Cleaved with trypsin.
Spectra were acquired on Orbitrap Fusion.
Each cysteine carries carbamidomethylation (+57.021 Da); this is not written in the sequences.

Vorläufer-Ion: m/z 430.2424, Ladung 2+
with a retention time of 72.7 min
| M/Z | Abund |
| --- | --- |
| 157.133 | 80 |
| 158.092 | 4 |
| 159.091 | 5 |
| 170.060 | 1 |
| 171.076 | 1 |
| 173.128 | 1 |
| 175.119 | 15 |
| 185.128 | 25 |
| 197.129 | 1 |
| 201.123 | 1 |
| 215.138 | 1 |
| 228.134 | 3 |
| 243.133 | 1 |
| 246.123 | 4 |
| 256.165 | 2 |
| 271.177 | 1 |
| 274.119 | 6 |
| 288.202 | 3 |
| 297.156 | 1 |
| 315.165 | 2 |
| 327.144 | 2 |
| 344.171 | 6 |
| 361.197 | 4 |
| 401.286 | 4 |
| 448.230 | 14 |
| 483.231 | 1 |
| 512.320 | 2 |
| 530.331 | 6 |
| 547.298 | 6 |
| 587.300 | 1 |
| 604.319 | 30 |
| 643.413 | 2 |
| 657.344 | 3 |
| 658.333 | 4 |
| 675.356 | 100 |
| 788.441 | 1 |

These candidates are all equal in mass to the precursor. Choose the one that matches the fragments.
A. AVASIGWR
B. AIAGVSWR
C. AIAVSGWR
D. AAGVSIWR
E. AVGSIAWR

Result: B, AIAGVSWR. Counting the matched b and y ions gives 3 for A, 9 for B, 7 for C, 3 for D and 5 for E.

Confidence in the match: 0.99
Labelled peaks:
175.12 → y1+
361.20 → y2+
448.23 → y3+
547.30 → y4+
604.32 → y5+
675.36 → y6+
788.44 → y7+
185.13 → b2+
256.17 → b3+
158.09 → y1-NH3+
344.17 → y2-NH3+
657.34 → y6-H2O+
658.33 → y6-NH3+
157.13 → a2+
228.13 → int AGV
246.12 → int SW-CO
274.12 → int SW
315.17 → int AGVS
159.09 → imm W